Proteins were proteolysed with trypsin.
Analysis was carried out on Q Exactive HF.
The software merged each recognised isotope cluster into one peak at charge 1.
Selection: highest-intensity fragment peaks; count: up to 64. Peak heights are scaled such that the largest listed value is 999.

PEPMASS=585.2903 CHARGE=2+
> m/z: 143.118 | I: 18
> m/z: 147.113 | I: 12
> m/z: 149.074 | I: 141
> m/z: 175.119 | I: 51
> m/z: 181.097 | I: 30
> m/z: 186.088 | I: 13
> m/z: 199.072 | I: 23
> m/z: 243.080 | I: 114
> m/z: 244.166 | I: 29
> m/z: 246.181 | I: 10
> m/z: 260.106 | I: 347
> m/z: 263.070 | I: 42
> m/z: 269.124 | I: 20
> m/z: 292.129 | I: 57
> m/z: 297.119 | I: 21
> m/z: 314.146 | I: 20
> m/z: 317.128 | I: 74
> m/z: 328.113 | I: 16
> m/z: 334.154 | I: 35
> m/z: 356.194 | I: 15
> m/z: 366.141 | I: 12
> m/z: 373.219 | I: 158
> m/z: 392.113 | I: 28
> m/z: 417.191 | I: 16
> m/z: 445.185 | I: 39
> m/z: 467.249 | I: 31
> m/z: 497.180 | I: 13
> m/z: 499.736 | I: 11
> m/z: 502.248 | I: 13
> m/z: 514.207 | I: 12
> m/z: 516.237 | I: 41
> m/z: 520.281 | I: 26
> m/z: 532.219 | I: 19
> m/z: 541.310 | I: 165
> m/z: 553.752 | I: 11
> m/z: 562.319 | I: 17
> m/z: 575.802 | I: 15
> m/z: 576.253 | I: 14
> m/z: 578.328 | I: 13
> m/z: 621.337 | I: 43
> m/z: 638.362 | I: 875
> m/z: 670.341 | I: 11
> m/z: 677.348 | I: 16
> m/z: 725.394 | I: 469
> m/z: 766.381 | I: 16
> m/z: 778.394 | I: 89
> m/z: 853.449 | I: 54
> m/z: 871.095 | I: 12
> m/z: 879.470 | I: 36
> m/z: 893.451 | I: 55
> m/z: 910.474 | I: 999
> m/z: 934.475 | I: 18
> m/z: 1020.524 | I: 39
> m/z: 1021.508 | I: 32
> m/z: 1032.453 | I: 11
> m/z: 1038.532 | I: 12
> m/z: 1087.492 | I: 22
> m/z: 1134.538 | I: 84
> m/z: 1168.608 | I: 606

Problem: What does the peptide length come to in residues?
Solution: Number of residues: 11.

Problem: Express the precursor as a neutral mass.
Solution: 1168.566 Da, i.e. (m/z − 1.00728) × 2.

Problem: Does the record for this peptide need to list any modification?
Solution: No.

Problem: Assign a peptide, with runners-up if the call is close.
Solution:
#1 MQGQSPPAPTR - confident

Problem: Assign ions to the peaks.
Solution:
y1: 175.119
int QG: 186.088
b2-NH3: 243.080
b2: 260.106
int QGQ: 314.146
b3: 317.128
y3-NH3: 356.194
y3: 373.219
a4: 417.191
b4: 445.185
b5-H2O: 514.207
b5: 532.219
y5: 541.310
y6-NH3: 621.337
y6: 638.362
y7: 725.394
y8: 853.449
y9-NH3: 893.451
y9: 910.474
y10-H2O: 1020.524
y10-NH3: 1021.508
y10: 1038.532

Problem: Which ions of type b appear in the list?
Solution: b2, b3, b4 and b5.

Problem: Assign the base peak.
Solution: It is y9 at m/z 910.474: the last 9 residues (GQSPPAPTR), charge 1+.

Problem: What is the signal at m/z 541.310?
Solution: Ion: y5. m/z: 541.310. Corresponds to the last 5 residues (PAPTR), charge 1+.